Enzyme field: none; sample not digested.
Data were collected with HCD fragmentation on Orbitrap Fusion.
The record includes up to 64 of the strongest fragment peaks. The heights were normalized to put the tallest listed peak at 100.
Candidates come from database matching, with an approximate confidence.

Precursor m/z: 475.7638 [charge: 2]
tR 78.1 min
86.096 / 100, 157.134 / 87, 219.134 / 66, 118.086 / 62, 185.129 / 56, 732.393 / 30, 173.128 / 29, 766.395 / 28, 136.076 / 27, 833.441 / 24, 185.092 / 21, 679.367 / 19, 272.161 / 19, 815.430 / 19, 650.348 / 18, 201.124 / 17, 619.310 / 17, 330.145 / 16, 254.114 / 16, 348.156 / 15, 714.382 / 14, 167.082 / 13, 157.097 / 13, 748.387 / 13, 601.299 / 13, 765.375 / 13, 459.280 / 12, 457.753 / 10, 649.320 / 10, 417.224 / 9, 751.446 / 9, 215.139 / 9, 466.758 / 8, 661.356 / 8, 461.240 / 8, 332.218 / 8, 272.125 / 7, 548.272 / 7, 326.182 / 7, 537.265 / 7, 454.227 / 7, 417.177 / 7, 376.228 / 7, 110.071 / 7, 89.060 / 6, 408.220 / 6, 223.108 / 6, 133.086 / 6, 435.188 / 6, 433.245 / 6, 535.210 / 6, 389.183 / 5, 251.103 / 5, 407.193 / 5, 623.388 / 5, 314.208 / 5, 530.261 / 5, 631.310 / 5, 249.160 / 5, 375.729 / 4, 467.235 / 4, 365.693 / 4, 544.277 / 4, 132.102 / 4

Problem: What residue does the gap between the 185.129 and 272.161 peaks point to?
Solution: The distance between the peaks is 87.032, which fits the residue mass of serine (S), 87.032.

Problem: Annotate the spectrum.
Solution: imm. L/I = 86.096 | a2 = 157.134 | y2 = 219.134 | y1 = 118.086 | b2 = 185.129 | b7 = 732.393 | y7 = 766.395 | imm. Y = 136.076 | b8 = 833.441 | SP internal = 185.092 | y6 = 679.367 | b3 = 272.161 | b8-H2O = 815.430 | y2-H2O = 201.124 | b6 = 619.310 | PSY-H2O internal = 330.145 | SPS-H2O internal = 254.114 | PSY internal = 348.156 | b7-H2O = 714.382 | SP-H2O internal = 167.082 | SP-CO internal = 157.097 | y7-H2O = 748.387 | b6-H2O = 601.299 | LT internal = 215.139 | prec-H2O(2+) = 466.758 | y6-H2O = 661.356 | PSYL internal = 461.240 | y3 = 332.218 | SPS internal = 272.125 | SY-CO internal = 223.108 | SPSY internal = 435.188 | SY internal = 251.103 | y3-H2O = 314.208

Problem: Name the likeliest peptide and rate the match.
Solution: ALSPSYLTV (prob. 0.98)